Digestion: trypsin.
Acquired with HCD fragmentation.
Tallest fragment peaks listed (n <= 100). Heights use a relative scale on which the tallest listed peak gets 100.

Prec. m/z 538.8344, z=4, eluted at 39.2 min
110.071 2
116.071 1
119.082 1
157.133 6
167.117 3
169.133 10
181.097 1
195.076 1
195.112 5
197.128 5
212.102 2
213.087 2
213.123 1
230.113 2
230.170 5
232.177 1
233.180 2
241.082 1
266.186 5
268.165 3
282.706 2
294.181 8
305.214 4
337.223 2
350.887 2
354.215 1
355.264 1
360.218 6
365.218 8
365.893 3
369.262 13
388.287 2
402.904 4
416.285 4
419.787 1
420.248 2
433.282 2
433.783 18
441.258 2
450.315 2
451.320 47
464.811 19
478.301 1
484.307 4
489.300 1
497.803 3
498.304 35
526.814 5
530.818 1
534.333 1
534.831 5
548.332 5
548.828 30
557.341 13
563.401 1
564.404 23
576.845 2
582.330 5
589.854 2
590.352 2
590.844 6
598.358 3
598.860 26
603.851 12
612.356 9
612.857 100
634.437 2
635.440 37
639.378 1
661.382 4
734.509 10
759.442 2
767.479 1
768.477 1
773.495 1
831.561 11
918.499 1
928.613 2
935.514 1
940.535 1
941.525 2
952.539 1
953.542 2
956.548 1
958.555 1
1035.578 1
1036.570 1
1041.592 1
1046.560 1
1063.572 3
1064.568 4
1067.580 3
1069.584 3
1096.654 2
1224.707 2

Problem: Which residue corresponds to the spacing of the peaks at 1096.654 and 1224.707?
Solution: The spacing of 128.053 matches glutamine (Q), whose residue mass is 128.059.

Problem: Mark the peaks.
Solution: 451.320 y1 +K(tmtpro); 564.404 y2 +L; 282.706 y2 2+; 635.440 y3 +A; 734.509 y4 +V; 831.561 y5 +P; 416.285 y5 2+; 928.613 y6 +P; 464.811 y6 2+; 369.262 b1 2+ +(tmtpro)-K(tmtpro); 433.783 b2 2+ +E; 498.304 b3 2+ +E; 1096.654 b4 +T; 548.828 b4 2+; 1224.707 b5 +Q; 612.857 b5 2+; 661.382 b6 2+ +P; 759.442 b8 2+ +PV; 489.300 b3-H2O 2+; 603.851 b5-H2O 2+; 534.333 precursor-H2O 4+; 167.117 int(PP-CO); 169.133 int(PV-CO); 195.112 int(PP); 197.128 int(PV); 212.102 int(TQ-H2O); 230.113 int(TQ); 268.165 int(PVA); 294.181 int(PPV); 365.218 int(PPVA); 478.301 int(PPVAL); 305.214 tag ion

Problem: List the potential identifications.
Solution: (tmtpro)-K(tmtpro)EETQPPVALK(tmtpro) (very high)